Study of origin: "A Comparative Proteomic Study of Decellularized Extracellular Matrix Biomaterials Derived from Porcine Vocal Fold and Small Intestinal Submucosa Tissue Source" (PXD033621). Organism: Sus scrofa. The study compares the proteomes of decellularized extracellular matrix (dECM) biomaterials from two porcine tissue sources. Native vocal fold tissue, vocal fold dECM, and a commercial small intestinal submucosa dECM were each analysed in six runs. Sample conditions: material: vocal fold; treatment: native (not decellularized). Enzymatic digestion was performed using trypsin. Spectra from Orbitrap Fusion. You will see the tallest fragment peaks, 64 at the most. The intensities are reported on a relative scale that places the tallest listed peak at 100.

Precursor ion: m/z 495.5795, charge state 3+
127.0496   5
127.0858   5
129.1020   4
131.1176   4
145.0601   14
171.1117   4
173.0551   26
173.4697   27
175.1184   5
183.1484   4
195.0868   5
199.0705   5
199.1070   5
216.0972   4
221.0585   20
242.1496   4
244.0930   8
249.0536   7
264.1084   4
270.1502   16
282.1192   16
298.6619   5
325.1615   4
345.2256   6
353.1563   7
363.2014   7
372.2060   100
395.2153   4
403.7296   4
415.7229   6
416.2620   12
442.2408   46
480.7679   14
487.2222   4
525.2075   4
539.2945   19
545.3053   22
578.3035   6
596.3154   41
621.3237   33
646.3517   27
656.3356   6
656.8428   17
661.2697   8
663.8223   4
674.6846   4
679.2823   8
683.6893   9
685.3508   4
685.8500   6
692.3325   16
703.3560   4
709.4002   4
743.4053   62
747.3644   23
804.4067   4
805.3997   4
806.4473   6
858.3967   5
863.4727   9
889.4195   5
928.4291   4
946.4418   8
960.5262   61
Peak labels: 175.1184 [y1] | 442.2408 [y4] | 539.2945 [y5] | 270.1502 [y5²⁺] | 596.3154 [y6] | 298.6619 [y6²⁺] | 709.4002 [y7] | 806.4473 [y8] | 403.7296 [y8²⁺] | 863.4727 [y9] | 960.5262 [y10] | 480.7679 [y10²⁺] | 621.3237 [y13²⁺] | 656.8428 [y14²⁺] | 685.3508 [y15²⁺] | 173.0551 [b2] | 244.0930 [b3] | 525.2075 [b6] | 679.2823 [b8] | 889.4195 [b10] | 946.4418 [b11] | 395.2153 [y8-NH3²⁺] | 661.2697 [b8-H2O] | 928.4291 [b11-H2O] | 145.0601 [a2] | 216.0972 [a3] | 171.1117 [int IG] | 195.0868 [int GH] | 264.1084 [int SGH-H2O] | 282.1192 [int SGH] | 353.1563 [int ASGH] | 685.8500 [y15²⁺ isotope]
Hits:
1. DGASGHPGPIGPP[+15.9949]GPR (confidence 70%)
2. none of these (confidence 30%)